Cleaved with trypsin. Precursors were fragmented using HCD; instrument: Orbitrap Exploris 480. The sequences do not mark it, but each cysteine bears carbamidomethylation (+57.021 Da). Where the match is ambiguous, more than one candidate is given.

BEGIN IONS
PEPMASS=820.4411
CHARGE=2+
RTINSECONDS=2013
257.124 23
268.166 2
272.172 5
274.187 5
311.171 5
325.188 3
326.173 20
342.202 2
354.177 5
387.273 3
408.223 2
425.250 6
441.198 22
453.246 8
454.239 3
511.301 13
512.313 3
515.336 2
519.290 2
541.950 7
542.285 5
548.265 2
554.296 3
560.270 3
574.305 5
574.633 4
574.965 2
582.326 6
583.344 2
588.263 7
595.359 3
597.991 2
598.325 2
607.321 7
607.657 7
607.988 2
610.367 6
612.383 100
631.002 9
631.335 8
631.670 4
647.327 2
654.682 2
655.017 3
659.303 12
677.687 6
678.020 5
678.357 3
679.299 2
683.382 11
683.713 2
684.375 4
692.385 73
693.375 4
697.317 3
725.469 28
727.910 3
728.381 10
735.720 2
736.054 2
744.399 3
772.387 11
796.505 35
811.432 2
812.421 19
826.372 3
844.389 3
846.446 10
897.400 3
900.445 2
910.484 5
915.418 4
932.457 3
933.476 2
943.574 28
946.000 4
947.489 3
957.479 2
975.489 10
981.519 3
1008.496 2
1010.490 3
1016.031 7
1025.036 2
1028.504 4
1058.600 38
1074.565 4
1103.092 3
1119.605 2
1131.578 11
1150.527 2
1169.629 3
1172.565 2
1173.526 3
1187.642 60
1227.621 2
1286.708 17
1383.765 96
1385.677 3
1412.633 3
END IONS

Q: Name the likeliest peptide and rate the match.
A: GAGAPVEDFALPQLVR
Confidence: very strong, 99%
Other possibilities: none

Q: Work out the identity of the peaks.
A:
* 257.124 = b4
* 268.166 = internal-APV
* 274.187 = y2
* 325.188 = internal-GAPV
* 326.173 = internal-PVE
* 354.177 = b5
* 387.273 = y3
* 425.250 = a6
* 441.198 = internal-PVED
* 453.246 = b6
* 588.263 = internal-PVEDF
* 595.359 = y5-NH3
* 612.383 = y5
* 659.303 = internal-PVEDFA
* 679.299 = b8-H2O
* 683.382 = y12-H2O²⁺
* 692.385 = y12²⁺
* 697.317 = b8
* 725.469 = y6
* 727.910 = y13²⁺
* 796.505 = y7
* 811.432 = precursor-H2O²⁺
* 826.372 = b9-H2O
* 844.389 = b9
* 915.418 = b10
* 943.574 = y8
* 1010.490 = b11-H2O
* 1028.504 = b11
* 1058.600 = y9
* 1169.629 = y10-H2O
* 1187.642 = y10
* 1286.708 = y11
* 1383.765 = y12
Probable co-eluting peptide: RGQGPETTIVHHAAPAPVAASVGVEYTAPAAPR (4+), giving y2 272.172, y5 511.301, y8 846.446, y9 975.489, y10 1074.565, y11 1131.578